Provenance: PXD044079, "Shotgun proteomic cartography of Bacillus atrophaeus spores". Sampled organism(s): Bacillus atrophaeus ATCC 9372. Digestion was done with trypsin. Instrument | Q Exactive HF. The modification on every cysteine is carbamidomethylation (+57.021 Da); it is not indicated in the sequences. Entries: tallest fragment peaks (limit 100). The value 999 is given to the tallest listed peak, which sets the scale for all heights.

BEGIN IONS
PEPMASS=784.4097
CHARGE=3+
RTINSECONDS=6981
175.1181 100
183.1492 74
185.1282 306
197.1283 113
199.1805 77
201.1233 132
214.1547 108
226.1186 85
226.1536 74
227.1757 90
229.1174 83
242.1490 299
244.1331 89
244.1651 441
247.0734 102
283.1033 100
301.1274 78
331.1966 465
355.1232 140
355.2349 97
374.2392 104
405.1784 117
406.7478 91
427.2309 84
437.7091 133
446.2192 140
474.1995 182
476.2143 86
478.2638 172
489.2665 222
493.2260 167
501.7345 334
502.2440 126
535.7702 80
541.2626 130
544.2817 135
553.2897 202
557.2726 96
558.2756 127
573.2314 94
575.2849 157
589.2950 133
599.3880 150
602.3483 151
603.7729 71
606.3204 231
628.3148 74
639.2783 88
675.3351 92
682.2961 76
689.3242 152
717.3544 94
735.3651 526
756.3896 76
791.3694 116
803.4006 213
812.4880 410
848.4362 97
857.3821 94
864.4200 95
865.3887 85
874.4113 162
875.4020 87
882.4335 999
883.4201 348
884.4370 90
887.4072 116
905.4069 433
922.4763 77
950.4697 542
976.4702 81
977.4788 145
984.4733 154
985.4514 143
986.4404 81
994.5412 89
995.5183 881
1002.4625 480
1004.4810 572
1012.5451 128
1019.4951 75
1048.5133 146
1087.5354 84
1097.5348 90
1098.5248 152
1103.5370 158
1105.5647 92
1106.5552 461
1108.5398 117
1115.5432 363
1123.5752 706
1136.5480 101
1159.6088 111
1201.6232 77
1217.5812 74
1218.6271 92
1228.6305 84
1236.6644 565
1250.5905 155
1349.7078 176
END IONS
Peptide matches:
* MDKTVNGQQIIQLFEQFSPK - very high, 99%
Mass error: +3.5 ppm; Source protein: GTP cyclohydrolase 1 type 2 homolog (BATR1942_10895, A0ABM5LZ70); Protein's organism: Bacillus atrophaeus; Measured neutral mass: 2350.207 Da
Annotation: {"internal II-CO": 199.1805, "internal TV": 201.1233, "internal QI-CO": 214.1547, "y2-H2O+": 226.1536, "internal II": 227.1757, "internal QI": 242.1490, "y2+": 244.1651, "b2+": 247.0734, "y3+": 331.1966, "internal QII": 355.2349, "internal FEQ": 405.1784, "internal GQQI": 427.2309, "b8++": 437.7091, "b4+": 476.2143, "y4+": 478.2638, "b9-NH3++": 493.2260, "b9++": 501.7345, "y9-H2O++": 553.2897, "b5-H2O+": 557.2726, "b10++": 558.2756, "b5+": 575.2849, "y5-NH3+": 589.2950, "y5+": 606.3204, "b6+": 689.3242, "y6-H2O+": 717.3544, "y6+": 735.3651, "b8-NH3+": 857.3821, "y7-H2O+": 864.4200, "b8+": 874.4113, "y7+": 882.4335, "y8+": 995.5183, "b9+": 1002.4625, "b10-H2O+": 1097.5348, "b10-NH3+": 1098.5248, "y9-H2O+": 1105.5647, "y9-NH3+": 1106.5552, "b10+": 1115.5432, "y9+": 1123.5752, "b11+": 1228.6305, "y10+": 1236.6644}